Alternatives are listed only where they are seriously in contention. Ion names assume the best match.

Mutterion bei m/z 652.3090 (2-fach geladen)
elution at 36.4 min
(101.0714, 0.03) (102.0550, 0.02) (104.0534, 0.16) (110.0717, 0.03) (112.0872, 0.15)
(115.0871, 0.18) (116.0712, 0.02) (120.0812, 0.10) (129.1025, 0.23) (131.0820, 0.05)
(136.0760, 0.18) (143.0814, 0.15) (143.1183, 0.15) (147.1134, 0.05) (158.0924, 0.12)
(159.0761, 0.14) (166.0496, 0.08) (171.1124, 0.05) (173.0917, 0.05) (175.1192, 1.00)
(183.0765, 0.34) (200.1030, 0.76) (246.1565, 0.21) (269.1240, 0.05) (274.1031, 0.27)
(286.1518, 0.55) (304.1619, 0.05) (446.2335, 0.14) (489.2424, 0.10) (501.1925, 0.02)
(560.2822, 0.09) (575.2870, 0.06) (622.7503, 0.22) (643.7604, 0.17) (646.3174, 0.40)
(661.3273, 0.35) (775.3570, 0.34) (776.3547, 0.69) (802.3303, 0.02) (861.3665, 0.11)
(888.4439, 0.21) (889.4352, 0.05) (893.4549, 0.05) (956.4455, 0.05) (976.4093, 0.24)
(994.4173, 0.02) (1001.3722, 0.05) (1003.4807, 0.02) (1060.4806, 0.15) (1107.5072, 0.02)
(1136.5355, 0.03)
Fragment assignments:
- y1+, 175.12
- y2+, 246.16
- y4+, 446.23
- y5+, 575.29
- y6+, 646.32
- y7+, 775.36
- y8+, 888.44
- y9+, 1003.48
- y10+, 1060.48
- b2+, 143.08
- y1-NH3+, 158.09
- a2+, 115.09
- internal TGD, 274.10
- imm(E), 102.06
- imm(R-NH3), 112.09
First choice: AATGDLEAEAEAR (prob. 99%)
Formula: C52H86N16O23
Backbone bonds with an ion: 10 of 12
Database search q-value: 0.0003
Precursor neutral mass: 1302.603 Da
Order taken from the database: A10-E11

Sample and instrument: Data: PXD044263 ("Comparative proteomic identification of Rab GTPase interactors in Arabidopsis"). Origin (species): Arabidopsis thaliana. Conditions of this sample: strain: Col-0; material: roots; treatment: naphthyl acetic acid; dose: 5 µM; time: 3 days after treatment (17 days growth); medium: 0.3x Murashige and Skoog, 1% sucrose, liquid; extract: anti-GFP co-immunoprecipitation of crosslinked microsomes. The digest was prepared with trypsin. Instrument | Q Exactive.